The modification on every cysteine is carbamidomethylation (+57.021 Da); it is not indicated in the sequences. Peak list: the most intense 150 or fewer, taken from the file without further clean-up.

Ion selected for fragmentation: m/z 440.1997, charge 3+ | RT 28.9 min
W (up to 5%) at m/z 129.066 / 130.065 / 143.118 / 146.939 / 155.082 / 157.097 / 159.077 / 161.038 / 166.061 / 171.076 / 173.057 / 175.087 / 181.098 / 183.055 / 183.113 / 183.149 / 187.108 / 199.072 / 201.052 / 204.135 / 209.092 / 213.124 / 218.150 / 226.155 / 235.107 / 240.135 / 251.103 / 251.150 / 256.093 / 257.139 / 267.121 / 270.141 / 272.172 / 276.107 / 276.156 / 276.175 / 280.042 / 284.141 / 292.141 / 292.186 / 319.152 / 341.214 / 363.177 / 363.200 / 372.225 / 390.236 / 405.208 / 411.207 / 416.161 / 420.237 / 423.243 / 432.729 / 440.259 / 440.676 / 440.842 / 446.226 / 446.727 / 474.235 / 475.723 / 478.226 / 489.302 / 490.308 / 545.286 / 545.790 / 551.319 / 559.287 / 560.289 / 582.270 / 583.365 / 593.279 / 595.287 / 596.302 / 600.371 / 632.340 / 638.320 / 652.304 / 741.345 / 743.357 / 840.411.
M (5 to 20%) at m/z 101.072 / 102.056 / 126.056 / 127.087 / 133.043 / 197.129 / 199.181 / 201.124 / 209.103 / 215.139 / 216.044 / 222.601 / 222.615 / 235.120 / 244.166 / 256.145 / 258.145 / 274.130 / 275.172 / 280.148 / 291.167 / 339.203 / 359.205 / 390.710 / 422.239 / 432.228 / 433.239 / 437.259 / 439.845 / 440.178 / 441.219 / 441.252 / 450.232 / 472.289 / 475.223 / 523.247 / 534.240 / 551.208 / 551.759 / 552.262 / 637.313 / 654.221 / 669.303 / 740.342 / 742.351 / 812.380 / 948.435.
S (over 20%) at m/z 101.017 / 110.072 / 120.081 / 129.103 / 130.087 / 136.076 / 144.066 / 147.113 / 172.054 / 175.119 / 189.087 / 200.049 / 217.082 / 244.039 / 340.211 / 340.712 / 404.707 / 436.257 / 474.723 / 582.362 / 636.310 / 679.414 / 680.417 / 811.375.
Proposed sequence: N[Deamidated]TGPHAASCFGAK
ID confidence: secure
Chemical formula: C55H83N17O19S | Theoretical neutral mass: 1317.5772 Da | Explained intensity: 31% | Bond coverage: 11 of 12 | Source protein: Catenin delta-1 (CTNND1, O60716) | Protein's organism: Homo sapiens | Order taken from the database: N1-T2
Labelled peaks: 147.113 y1+ +K, 218.150 y2+ +A, 275.172 y3+ +G, 422.239 y4+ +F, 582.270 y5+ +C, 669.303 y6+ +S, 740.342 y7+ +A, 811.375 y8+ +A, 948.435 y9+ +H, 474.723 y9++, 523.247 y10++ +P, 551.759 y11++ +G, 217.082 b2+ +N[Deamidated]T, 129.103 y1-H2O+, 130.087 y1-NH3+, 201.124 y2-NH3+, 258.145 y3-NH3+, 593.279 y12-H2O++, 199.072 b2-H2O+, 256.093 b3-H2O+, 189.087 a2+, 292.141 int. GPH, 363.177 int. GPHA, 110.072 imm H, 120.081 imm F, 133.043 imm C(cam), 276.175 y3+ M+1, 423.243 y4+ M+1, 475.223 y9++ M+1, 475.723 y9++ M+2, 552.262 y11++ M+1, 741.345 y7+ M+1, 812.380 y8+ M+1

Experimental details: Material from Homo sapiens was analysed. Recorded for this sample: material: bladder tissue; method: LC-MS/MS, Q Exactive HF. The peptide ions were fragmented by HCD.